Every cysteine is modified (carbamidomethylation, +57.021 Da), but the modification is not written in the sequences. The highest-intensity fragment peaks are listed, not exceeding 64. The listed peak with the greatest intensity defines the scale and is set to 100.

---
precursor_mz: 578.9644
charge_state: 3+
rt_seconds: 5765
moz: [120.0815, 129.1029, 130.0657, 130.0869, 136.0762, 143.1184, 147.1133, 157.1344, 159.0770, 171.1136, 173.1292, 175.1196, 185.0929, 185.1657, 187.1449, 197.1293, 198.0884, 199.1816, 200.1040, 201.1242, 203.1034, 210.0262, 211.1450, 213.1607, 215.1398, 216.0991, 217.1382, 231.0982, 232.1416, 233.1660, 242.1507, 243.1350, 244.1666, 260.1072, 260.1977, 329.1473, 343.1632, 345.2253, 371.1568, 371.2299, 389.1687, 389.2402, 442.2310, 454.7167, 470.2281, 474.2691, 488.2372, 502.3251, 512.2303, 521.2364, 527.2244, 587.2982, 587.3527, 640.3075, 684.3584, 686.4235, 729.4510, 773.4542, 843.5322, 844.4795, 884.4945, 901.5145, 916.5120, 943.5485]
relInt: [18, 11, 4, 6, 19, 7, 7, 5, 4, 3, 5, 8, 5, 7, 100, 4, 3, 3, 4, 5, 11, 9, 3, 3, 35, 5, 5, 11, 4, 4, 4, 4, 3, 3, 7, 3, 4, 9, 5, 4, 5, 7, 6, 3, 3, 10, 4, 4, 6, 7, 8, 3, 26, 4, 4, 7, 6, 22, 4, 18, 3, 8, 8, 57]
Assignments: y1 175.12; a2 203.10; b2 231.10; y2 232.14; y3 345.23; b4-H2O 371.16; b4 389.17; b5-H2O 470.23; y4 474.27; b5 488.24; y5 587.35; y6 686.42; y7 773.45; y8-NH3 884.49; y8 901.51
Proposed peptide: TESAVSQMQSVIELGR
P(correct): 0.99
Modifications: none; Chemical formula: C71H123N21O27S; Precursor error: +5.5 ppm; Share of listed intensity explained: 23%; Backbone bonds with an ion: 11 of 15; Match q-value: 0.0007; Residues the ladder does not order: T1-E2, S3-A4, S6-M8

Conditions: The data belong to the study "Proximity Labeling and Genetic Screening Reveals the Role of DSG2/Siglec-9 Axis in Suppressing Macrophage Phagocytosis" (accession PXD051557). Source species: Homo sapiens. Recorded for this sample: strain: A375 melanoma cell line; material: cells; extract: streptavidin enrichment of biotinylated proteins. Proteins were digested with trypsin. Acquired on Q Exactive with HCD.